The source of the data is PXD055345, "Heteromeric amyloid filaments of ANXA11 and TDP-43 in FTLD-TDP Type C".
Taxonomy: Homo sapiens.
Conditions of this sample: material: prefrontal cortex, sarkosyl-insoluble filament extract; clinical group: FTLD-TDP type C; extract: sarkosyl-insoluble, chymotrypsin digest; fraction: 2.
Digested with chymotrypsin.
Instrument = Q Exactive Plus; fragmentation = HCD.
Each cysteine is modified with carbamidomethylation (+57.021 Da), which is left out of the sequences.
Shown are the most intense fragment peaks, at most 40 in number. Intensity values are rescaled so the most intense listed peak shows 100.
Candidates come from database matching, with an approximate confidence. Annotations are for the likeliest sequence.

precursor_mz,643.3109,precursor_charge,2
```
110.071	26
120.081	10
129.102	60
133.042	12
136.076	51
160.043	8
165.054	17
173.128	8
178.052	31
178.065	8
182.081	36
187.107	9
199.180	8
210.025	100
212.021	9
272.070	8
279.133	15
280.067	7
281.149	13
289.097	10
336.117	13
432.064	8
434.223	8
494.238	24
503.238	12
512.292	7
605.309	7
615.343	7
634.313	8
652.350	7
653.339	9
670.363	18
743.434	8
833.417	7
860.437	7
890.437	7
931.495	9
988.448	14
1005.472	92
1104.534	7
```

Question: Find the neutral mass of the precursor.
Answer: It is 1284.607 Da, since (m/z − 1.00728) × 2 gives that value.

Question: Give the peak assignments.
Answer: 182.081 (y1 +Y), 281.149 (y2 +V), 512.292 (b5), 670.363 (b7 +GT), 833.417 (b8 +Y), 890.437 (b9 +G), 1005.472 (b10 +D), 503.238 (b10(2+)), 1104.534 (b11 +V), 652.350 (b7-H2O), 653.339 (b7-NH3), 988.448 (b10-NH3), 494.238 (b10-H2O(2+)), 634.313 (prec-H2O(2+)), 336.117 (int(YGD)), 136.076 (immonium Y)

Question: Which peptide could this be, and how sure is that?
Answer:
1) QRVGAGTYGDVY (confident, 99%)

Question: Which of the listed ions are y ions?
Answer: y1 and y2.

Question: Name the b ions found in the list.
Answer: b5, b7, b8, b9, b10 and b11.

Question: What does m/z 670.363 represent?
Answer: m/z 670.363: b7, the first 7 residues (QRVGAGT), charge 1+.

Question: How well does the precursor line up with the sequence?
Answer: Theoretical m/z 643.3122; mass error -2.0 ppm.